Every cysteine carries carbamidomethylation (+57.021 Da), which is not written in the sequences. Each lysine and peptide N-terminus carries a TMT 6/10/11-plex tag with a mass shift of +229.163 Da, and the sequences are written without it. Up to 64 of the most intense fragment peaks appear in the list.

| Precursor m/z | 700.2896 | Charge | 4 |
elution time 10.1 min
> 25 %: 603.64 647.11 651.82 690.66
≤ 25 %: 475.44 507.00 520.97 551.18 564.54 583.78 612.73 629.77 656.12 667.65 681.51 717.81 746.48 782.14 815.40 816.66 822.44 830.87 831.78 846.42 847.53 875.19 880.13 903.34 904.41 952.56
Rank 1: NEEDEGHSNSS[+79.9663]PRHS[+79.9663]EAATAQR
Reliability: 0.40
Runners-up: NEEDEGHSNS[+79.9663]S[+79.9663]PRHSEAATAQR (0.15); NEEDEGHS[+79.9663]NSS[+79.9663]PRHSEAATAQR (0.10); NEEDEGHSNS[+79.9663]SPRHS[+79.9663]EAATAQR (0.10)
Observed mass: 2797.129 Da
Fragment annotation (best match):
* 651.82 = y17 3+
* 603.64 = y11-H3PO4 2+ or y10 2+
* 656.12 = b10-H2O 2+
* 520.97 = b7 2+
* 564.54 = b8 2+
* 846.42 = b5
* 583.78 = b13 3+
* 903.34 = b6
* 847.53 = b5 iso1
* 904.41 = b6 iso1

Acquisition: Taxon: Homo sapiens. Sample conditions: strain: ALL-5 primary acute lymphoblastic leukemia cells; material: cells (G1 phase, elutriated); health: acute lymphoblastic leukemia; medium: Iscove's Modified Dulbecco's Medium with supplements; extract: phosphopeptide enriched (TiO2 and Fe-NTA). Peptides were produced with trypsin as the protease. Measurements were performed with Orbitrap Fusion Lumos as the instrument. The fragment scans are low resolution (about ±0.5 m/z).